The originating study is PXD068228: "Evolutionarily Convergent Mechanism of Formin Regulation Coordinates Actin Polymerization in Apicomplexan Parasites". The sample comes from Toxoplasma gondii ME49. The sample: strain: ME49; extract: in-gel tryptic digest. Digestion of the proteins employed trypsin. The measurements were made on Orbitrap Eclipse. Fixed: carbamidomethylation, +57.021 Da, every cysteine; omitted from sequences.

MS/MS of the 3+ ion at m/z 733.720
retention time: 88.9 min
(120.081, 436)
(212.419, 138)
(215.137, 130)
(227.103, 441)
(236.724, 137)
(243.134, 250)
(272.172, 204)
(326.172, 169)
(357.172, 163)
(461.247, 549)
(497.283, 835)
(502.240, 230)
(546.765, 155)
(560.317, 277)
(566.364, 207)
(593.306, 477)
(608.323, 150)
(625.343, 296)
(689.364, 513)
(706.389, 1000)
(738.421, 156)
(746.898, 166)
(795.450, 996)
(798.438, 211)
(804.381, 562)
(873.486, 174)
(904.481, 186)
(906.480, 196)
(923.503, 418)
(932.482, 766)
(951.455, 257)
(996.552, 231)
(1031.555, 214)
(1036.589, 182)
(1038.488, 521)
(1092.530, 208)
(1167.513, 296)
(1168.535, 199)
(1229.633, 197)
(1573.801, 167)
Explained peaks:
272.172	y2
497.283	y5
625.343	y6
738.421	y7
795.450	y8
923.503	y9
1036.589	y10
243.134	b2
1092.530	b11
906.480	y9-17
215.137	a2
Likeliest peptide: LEGSYDAITAAALQGIQPGAPR 0.90
Chemical formula: C96H155N27O32; Matched intensity: 30%; Bond coverage: 9 of 21; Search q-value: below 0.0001; Protein match: Dolichyl-diphosphooligosaccharide--protein glycosyltransferase subunit 1 (TGME49_202572, S8GNS1); Organism: Toxoplasma gondii; Residues whose order the peaks leave open: L1-E2, G3-A11, P18-A20, P21-R22